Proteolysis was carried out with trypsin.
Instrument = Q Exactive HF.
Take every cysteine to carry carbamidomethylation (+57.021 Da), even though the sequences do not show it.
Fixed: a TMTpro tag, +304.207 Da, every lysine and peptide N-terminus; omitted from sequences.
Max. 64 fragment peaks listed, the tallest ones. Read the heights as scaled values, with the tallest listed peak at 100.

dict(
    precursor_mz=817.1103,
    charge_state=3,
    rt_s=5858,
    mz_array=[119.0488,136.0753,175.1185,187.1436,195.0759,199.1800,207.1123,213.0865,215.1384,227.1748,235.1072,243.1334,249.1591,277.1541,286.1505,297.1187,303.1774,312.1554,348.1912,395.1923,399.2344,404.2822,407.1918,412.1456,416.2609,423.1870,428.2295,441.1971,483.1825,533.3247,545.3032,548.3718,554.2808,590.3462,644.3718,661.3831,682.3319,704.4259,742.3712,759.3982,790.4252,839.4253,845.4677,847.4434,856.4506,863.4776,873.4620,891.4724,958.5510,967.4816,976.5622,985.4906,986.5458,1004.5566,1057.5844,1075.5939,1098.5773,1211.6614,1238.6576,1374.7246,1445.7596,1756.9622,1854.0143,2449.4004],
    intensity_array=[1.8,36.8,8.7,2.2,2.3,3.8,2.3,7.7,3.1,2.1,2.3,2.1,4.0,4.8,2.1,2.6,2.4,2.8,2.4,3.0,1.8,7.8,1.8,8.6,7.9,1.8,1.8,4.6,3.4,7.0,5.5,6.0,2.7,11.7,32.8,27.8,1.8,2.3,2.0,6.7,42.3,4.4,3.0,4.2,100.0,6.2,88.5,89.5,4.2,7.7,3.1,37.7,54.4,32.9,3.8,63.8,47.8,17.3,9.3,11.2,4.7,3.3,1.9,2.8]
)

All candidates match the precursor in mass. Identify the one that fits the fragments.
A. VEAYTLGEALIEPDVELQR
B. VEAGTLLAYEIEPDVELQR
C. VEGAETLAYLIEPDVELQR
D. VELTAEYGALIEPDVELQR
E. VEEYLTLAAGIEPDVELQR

(C)
Matches among the b and y ions: 13 for A, 12 for B, 21 for C, 13 for D and 11 for E.

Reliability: 0.99
Peak assignments: 175.1185 y1; 303.1774 y2; 416.2609 y3; 545.3032 y4; 644.3718 y5; 759.3982 y6; 856.4506 y7; 985.4906 y8; 1098.5773 y9; 1211.6614 y10; 1374.7246 y11; 1445.7596 y12; 404.2822 b1; 533.3247 b2; 590.3462 b3; 661.3831 b4; 790.4252 b5; 891.4724 b6; 1004.5566 b7; 1075.5939 b8; 1238.6576 b9; 286.1505 y2-NH3; 399.2344 y3-NH3; 742.3712 y6-NH3; 839.4253 y7-NH3; 967.4816 y8-H2O; 873.4620 b6-H2O; 986.5458 b7-H2O; 1057.5844 b8-H2O; 863.4776 a6; 976.5622 a7; 187.1436 internal-TL-CO; 199.1800 internal-LI-CO; 207.1123 internal-AY-CO; 213.0865 internal-PD; 215.1384 internal-TL; 227.1748 internal-LI; 235.1072 internal-AY; 243.1334 internal-IE; 249.1591 internal-YL-CO; 277.1541 internal-YL; 312.1554 internal-PDV; 348.1912 internal-LAY; 441.1971 internal-EPDV; 554.2808 internal-PDVEL; 136.0753 immonium Y